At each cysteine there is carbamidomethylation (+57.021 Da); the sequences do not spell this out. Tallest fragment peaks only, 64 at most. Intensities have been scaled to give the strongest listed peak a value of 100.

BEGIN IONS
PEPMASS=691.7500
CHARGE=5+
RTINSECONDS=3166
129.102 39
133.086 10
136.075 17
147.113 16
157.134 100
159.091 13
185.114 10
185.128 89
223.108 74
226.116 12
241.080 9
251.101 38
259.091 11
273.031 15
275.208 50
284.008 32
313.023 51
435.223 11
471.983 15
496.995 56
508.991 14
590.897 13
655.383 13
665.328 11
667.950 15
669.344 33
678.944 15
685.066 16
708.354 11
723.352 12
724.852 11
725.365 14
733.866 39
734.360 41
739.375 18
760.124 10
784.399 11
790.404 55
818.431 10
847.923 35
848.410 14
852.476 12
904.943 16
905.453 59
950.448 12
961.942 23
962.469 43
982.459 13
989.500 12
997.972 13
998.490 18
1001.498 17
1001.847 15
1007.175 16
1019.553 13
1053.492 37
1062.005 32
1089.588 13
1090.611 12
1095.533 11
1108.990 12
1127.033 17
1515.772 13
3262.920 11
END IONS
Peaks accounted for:
  147.113 y1 +K
  275.208 y2 +K
  739.375 y5 +WYD
  982.459 y7 +QD
  1095.533 y8 +I
  669.344 y10++ +NK
  733.866 y11++ +E
  790.404 y12++ +L
  847.923 y13++ +D
  904.943 y14++ +N
  665.328 y16+++ +AN
  1062.005 y17++ +E
  1007.175 y25+++
  185.128 b2 +LA
  435.223 b4 +SY
  1089.588 b10
  129.102 y1-H2O
  1053.492 y17-NH3++
  157.134 a2
  223.108 internal SY-CO
  241.080 internal EE-H2O
  251.101 internal SY
  259.091 internal EE
  136.075 imm Y
  159.091 imm W
Match: LASYLDKVQALEEANNDLENKIQDWYDKK at M+1, 45% / LASYLDKVQALEEAN[+0.9840]NDLENKIQDWYDKK, 40%
Either deamidation, or the instrument picked a heavier isotope.
From protein: Keratin, type I cytoskeletal 9 (KRT9, P35527)
Position in protein: 164-192
Measured neutral mass: 3453.714 Da (M+1 peak)

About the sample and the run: Sampled organism(s): Homo sapiens. The digest was prepared with trypsin. Fragmentation: HCD.